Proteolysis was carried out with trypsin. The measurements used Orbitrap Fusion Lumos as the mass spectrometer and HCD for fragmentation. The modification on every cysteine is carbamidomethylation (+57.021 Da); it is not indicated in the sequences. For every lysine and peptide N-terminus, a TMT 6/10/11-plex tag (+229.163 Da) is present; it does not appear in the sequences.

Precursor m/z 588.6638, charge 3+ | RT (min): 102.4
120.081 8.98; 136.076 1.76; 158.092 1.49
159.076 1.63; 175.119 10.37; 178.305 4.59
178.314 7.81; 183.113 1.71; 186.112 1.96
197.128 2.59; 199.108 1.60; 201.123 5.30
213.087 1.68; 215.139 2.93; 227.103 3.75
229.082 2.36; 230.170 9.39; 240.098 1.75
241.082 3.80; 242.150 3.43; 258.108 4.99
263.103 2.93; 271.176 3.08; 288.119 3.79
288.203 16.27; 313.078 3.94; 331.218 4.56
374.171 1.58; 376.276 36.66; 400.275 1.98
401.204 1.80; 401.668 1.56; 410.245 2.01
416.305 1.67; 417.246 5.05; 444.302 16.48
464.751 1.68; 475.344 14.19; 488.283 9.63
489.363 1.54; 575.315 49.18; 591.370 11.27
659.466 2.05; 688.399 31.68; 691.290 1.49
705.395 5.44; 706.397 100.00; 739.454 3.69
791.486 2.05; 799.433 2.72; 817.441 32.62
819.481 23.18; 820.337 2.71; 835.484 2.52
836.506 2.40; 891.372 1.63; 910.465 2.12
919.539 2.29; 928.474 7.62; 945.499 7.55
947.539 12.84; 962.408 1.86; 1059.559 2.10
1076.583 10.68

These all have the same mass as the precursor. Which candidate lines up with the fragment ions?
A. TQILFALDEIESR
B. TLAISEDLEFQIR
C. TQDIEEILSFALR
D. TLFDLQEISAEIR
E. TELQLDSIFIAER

Option D: TLFDLQEISAEIR. Matched fragment ions of the b and y series: 2 for A, 4 for B, 3 for C, 15 for D and 4 for E.

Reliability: very strong
Peak annotations:
mz,ion
706.397,b4
575.315,y5
817.441,y7
688.399,y6
819.481,b5
444.302,b2
288.203,y2
947.539,b6
591.370,b3
1076.583,b7
175.119,y1
488.283,y4
230.170,intact tag
120.081,F immonium
928.474,y8-NH3
945.499,y8
201.123,IS internal
417.246,y3
258.108,QE internal
331.218,b1
288.119,SAE internal
242.150,LQ internal
271.176,y2-NH3
263.103,FD internal
799.433,y7-H2O
919.539,a6
1059.559,b7-NH3
791.486,a5
401.204,EISA internal
240.098,QE-H2O internal
183.113,IS-H2O internal
416.305,a2
159.076,SA internal
158.092,y1-NH3